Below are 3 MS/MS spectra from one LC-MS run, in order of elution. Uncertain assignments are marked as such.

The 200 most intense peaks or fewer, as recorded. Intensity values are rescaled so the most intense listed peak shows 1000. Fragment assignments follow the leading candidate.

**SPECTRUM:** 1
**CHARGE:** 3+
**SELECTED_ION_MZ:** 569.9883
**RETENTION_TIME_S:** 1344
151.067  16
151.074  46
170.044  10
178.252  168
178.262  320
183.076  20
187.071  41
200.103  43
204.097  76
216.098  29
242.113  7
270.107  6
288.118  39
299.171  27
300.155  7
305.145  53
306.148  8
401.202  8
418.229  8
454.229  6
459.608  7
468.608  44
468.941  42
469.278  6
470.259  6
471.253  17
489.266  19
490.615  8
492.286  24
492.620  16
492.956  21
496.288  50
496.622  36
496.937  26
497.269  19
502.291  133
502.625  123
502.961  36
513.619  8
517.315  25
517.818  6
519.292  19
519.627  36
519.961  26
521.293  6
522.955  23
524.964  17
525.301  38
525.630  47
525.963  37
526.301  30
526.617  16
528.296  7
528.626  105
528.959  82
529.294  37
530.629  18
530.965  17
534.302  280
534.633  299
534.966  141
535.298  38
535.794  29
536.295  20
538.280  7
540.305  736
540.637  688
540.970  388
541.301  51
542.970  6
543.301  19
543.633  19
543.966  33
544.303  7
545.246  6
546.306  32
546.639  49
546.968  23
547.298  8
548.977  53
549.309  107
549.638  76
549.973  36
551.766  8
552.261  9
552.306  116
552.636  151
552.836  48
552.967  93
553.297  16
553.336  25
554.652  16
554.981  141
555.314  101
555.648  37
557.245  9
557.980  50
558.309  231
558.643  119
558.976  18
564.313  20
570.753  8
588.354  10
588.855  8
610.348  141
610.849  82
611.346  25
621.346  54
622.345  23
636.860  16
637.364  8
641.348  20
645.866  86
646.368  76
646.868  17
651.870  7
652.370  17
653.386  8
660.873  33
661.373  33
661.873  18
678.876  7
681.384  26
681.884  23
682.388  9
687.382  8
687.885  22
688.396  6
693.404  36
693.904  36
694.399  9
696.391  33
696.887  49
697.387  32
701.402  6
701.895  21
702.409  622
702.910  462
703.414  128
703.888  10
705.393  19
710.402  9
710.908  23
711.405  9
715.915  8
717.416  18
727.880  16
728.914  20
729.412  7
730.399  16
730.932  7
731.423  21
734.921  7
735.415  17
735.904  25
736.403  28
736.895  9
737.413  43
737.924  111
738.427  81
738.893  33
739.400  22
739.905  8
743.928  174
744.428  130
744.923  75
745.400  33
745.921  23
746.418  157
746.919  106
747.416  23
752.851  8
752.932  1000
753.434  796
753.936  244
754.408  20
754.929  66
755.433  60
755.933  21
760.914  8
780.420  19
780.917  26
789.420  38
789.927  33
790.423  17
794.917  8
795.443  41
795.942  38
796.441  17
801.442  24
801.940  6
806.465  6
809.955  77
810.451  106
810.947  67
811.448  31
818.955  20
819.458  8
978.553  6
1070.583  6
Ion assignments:
204.097 → y2
305.145 → y3
418.229 → y4
489.266 → y5
641.348 → y13^2+
705.393 → y14^2+
754.929 → y15^2+
818.955 → y16^2+
546.306 → y16^3+
200.103 → b2
299.171 → b3
621.346 → b6
806.465 → b8
517.315 → b10^2+
552.836 → b11^2+
610.348 → b12^2+
645.866 → b13^2+
702.409 → b14^2+
752.932 → b15^2+
809.955 → b16^2+
187.071 → y2-NH3
288.118 → y3-NH3
401.202 → y4-NH3
471.253 → y5-H2O
1070.583 → y11-NH3
696.391 → y14-H2O^2+
696.887 → y14-NH3^2+
746.418 → y15-NH3^2+
810.451 → y16-NH3^2+
183.076 → b2-NH3
636.860 → b13-H2O^2+
693.404 → b14-H2O^2+
743.928 → b15-H2O^2+
801.442 → b16-NH3^2+
564.313 → precursor-NH3^3+
216.098 → internal TN
300.155 → internal DAL
306.148 → y3 isotope
517.818 → b10^2+ isotope
546.639 → y16^3+ isotope
546.968 → y16^3+ 2nd isotope
547.298 → y16^3+ 3rd isotope
553.336 → b11^2+ isotope
610.849 → b12^2+ isotope
611.346 → b12^2+ 2nd isotope
622.345 → b6 isotope
637.364 → b13-H2O^2+ isotope
646.368 → b13^2+ isotope
646.868 → b13^2+ 2nd isotope
693.904 → b14-H2O^2+ isotope
697.387 → y14-NH3^2+ isotope
702.910 → b14^2+ isotope
703.414 → b14^2+ 2nd isotope
744.428 → b15-H2O^2+ isotope
746.919 → y15-NH3^2+ isotope
747.416 → y15-NH3^2+ 2nd isotope
753.434 → b15^2+ isotope
753.936 → b15^2+ 2nd isotope
755.433 → y15^2+ isotope
755.933 → y15^2+ 2nd isotope
801.940 → b16-NH3^2+ isotope
810.947 → y16-NH3^2+ isotope
811.448 → y16-NH3^2+ 2nd isotope
819.458 → y16^2+ isotope
Top hit: AQVKGHGKKVADALTNA - 0.99
Mods: none
Theoretical neutral mass: 1706.9428 Da
Explained intensity: 45%
Cleavages seen: 13 of 16
Taxon: Homo sapiens
Residues the ladder does not order: G5-H6, G7-K8, K9-V10

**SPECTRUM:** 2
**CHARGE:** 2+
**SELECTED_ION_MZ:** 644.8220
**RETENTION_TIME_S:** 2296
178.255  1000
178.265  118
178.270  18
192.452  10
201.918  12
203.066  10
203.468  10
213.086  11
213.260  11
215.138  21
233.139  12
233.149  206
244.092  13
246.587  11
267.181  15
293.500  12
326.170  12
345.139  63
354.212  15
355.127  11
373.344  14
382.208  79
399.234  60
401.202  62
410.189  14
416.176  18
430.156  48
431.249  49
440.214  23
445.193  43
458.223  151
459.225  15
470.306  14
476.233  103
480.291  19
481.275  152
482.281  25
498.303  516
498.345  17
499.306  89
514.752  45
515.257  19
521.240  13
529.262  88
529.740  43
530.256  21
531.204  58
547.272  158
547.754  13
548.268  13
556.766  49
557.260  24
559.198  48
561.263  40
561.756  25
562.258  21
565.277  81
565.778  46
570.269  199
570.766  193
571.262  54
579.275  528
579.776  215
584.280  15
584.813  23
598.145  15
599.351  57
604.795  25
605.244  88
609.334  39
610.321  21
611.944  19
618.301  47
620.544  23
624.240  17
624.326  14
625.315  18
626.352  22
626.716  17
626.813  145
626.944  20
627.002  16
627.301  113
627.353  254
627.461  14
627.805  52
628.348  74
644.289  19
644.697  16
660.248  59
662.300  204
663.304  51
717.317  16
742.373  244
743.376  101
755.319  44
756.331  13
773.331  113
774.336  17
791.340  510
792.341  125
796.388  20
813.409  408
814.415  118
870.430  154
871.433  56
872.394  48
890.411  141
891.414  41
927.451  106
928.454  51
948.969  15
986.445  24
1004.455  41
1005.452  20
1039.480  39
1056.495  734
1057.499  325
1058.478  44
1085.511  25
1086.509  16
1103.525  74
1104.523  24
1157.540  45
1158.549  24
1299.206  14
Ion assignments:
233.149 → y2
476.233 → y5
547.272 → y6
662.300 → y7
791.340 → y8
890.411 → y9
1004.455 → y10
1103.525 → y11
399.234 → b4
498.303 → b5
742.373 → b7
813.409 → b8
870.430 → b9
927.451 → b10
1056.495 → b11
1157.540 → b12
579.275 → b12^2+
215.138 → y2-H2O
401.202 → y4-H2O
458.223 → y5-H2O
529.262 → y6-H2O
773.331 → y8-H2O
872.394 → y9-H2O
986.445 → y10-H2O
1085.511 → y11-H2O
267.181 → b3-H2O
382.208 → b4-NH3
480.291 → b5-H2O
481.275 → b5-NH3
609.334 → b6-H2O
610.321 → b6-NH3
796.388 → b8-NH3
570.269 → b12-H2O^2+
470.306 → a5
244.092 → internal DAG
345.139 → internal GGET
459.225 → y5-H2O isotope
482.281 → b5-NH3 isotope
499.306 → b5 isotope
570.766 → b12-H2O^2+ isotope
579.776 → b12^2+ isotope
663.304 → y7 isotope
743.376 → b7 isotope
774.336 → y8-H2O isotope
792.341 → y8 isotope
814.415 → b8 isotope
871.433 → b9 isotope
891.414 → y9 isotope
928.454 → b10 isotope
1005.452 → y10 isotope
1057.499 → b11 isotope
1086.509 → y11-H2O isotope
1104.523 → y11 isotope
1158.549 → b12 isotope
Top hit: GKVNVEDAGGETL - 0.99
Mods: none
Theoretical neutral mass: 1287.6307 Da
Explained intensity: 67%
Cleavages seen: 11 of 12
Residues the ladder does not order: G1-K2

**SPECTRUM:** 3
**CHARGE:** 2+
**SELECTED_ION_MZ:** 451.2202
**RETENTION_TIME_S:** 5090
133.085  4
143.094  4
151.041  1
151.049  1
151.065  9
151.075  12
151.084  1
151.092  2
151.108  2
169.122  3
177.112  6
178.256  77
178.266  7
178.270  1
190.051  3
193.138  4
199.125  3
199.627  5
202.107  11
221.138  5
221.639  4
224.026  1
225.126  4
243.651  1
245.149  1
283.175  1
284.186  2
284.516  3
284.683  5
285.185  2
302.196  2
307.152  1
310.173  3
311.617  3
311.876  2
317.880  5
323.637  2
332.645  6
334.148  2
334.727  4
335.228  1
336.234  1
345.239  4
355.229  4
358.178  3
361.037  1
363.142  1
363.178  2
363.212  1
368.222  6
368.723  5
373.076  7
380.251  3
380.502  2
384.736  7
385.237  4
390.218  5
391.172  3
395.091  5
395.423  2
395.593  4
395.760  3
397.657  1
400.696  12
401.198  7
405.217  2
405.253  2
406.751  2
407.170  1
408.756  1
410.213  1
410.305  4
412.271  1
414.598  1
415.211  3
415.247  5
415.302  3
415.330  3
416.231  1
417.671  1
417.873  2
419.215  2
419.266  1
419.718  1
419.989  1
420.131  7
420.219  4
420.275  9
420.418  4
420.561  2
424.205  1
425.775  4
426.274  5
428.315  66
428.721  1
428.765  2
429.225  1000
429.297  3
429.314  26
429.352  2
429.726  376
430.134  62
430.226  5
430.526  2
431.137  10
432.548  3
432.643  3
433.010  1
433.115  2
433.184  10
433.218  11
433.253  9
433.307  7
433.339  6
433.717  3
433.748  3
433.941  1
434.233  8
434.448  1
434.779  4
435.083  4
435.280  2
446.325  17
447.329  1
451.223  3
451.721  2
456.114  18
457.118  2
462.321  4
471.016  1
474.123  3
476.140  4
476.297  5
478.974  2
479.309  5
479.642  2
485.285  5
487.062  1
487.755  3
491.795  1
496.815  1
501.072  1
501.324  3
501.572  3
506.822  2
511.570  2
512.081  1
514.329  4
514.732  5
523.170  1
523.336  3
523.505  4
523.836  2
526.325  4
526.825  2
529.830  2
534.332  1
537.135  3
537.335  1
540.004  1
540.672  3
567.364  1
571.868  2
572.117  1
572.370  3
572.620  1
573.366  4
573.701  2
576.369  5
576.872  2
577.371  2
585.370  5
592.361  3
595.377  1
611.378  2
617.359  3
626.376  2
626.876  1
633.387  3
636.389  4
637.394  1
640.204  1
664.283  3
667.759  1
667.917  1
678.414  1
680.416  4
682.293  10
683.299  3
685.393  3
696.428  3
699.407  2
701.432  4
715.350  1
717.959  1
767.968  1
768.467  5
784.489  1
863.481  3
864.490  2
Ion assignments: no assignments
Top hit: unassigned

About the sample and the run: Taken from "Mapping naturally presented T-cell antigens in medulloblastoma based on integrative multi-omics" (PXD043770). The sample was taken from Homo sapiens. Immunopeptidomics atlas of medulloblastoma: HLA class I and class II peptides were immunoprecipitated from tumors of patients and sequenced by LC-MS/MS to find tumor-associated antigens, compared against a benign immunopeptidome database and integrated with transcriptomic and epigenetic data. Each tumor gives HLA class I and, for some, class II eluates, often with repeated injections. The sample: material: brain tumor tissue; clinical group: medulloblastoma; extract: HLA class I immunoprecipitation (W6/32). The spectra come from peptides that were not subjected to protease digestion. Recorded with CID fragmentation (instrument: Orbitrap Fusion Lumos).